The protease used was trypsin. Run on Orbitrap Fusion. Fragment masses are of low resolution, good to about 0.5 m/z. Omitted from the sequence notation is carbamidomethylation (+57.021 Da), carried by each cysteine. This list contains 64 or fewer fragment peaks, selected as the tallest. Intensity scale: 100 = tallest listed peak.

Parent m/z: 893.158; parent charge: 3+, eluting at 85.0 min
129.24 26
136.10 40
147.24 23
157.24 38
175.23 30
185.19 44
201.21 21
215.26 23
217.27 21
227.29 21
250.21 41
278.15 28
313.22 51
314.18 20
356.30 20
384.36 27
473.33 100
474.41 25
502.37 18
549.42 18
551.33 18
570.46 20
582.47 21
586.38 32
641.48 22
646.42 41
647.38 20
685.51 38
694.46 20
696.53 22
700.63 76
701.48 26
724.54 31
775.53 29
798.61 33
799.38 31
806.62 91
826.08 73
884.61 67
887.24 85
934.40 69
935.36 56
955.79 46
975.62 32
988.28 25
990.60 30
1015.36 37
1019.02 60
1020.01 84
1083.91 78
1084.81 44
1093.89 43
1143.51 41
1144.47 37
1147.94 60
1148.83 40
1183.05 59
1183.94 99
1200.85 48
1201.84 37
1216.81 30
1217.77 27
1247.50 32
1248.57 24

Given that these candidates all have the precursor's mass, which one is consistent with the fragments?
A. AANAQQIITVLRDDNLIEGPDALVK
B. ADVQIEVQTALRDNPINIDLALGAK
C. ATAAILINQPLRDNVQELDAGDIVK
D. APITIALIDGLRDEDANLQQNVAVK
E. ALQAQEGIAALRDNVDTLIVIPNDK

Answer: E
Ion types: b and y; matched: 6 for A, 3 for B, 5 for C, 4 for D and 18 for E.

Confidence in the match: 99%
Fragment ions:
- y1 +K, 147.24
- y4 +PND, 473.33
- y5 +I, 586.38
- y6 +V, 685.51
- y7 +I, 798.61
- y14++, 806.62
- y17++ +AAL, 934.40
- y18++ +I, 990.60
- y19++ +G, 1019.02
- y20++ +E, 1083.91
- y21++ +Q, 1147.94
- y22++ +A, 1183.05
- y23++ +Q, 1247.50
- b2 +AL, 185.19
- b3 +Q, 313.22
- b4 +A, 384.36
- b6 +QE, 641.48
- y1-H2O, 129.24
- b19-H2O++, 988.28
- a2, 157.24
- a4, 356.30
- precursor-H2O+++, 887.24
- y4 M+1, 474.41